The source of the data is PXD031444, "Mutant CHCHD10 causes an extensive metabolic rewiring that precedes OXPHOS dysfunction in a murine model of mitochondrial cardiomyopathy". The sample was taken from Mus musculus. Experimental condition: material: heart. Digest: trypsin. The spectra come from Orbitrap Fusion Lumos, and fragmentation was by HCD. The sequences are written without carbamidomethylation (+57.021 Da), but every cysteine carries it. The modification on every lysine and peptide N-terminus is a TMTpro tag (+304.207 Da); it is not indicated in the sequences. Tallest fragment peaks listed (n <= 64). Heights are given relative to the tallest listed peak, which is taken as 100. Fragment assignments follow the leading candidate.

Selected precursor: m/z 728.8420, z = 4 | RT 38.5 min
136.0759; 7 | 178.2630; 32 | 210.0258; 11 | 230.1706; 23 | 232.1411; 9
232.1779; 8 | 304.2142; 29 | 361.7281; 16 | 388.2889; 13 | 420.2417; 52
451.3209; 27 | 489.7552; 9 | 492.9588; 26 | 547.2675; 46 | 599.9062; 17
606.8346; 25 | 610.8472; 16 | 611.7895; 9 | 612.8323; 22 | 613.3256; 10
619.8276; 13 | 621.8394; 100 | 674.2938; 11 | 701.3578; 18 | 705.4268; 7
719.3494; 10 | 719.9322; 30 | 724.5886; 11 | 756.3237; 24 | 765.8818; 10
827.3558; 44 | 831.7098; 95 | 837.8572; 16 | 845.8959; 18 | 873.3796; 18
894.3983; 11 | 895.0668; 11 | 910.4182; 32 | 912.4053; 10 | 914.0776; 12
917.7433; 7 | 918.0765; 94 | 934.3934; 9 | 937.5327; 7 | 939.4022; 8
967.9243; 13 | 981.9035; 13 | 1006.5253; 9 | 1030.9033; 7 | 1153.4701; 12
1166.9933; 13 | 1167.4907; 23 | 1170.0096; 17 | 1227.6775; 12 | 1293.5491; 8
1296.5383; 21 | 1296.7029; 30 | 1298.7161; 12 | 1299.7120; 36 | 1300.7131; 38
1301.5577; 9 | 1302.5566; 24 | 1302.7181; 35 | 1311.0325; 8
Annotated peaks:
451.3209	y1
304.2142	y2++
361.7281	y3++
619.8276	y8++
701.3578	y9++
765.8818	y10++
845.8959	y11++
910.4182	y12++
967.9243	y13++
831.7098	y17+++
420.2417	b1
489.7552	b5++
547.2675	b6++
611.7895	b7++
756.3237	b9++
837.8572	b10++
873.3796	b11++
981.9035	b13++
1153.4701	b16++
705.4268	y3-NH3
719.3494	b3-NH3
724.5886	precursor-NH3++++
136.0759	immonium Y
Assignment: DCRLEDECEYACGVEDRK
Conf.: very strong
Calculated monoisotopic mass: 2911.3396 Da
Mass error: -0.2 ppm
Explained intensity: 37%
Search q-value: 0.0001
Source protein: Titin (Ttn, A2ASS6)
Location: 14672-14689
Order not fixed by the main ion series: C2-E5, C12-G13, V14-E15